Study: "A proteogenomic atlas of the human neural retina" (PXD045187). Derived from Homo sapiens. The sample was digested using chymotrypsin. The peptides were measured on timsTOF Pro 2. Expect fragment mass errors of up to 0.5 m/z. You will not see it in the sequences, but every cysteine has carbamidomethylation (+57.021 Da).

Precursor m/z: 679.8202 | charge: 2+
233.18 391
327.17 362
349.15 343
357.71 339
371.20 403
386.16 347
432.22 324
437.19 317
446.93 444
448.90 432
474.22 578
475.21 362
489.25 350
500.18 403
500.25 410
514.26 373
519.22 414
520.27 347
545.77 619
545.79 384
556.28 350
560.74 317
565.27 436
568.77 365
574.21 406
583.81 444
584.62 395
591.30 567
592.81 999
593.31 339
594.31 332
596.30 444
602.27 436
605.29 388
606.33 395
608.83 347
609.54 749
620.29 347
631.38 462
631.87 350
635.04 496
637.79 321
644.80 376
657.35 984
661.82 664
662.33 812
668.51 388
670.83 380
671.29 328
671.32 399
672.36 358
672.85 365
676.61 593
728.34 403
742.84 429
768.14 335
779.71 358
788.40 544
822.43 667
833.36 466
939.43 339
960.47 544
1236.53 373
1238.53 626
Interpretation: SSSTSSGRTSTSTL
Confidence: probable
Also possible: nothing close
Formula: C51H91N17O26
Intensity explained: 10%
From protein: Ubiquitin-associated protein 2-like (UBAP2L, Q14157)
Protein positions: 705-718
Observed mass: 1357.626 Da
Annotated peaks: 233.18: y2 | 519.22: b6-H2O | 592.81: y12++ | 670.83: prec-H2O++ | 822.43: y8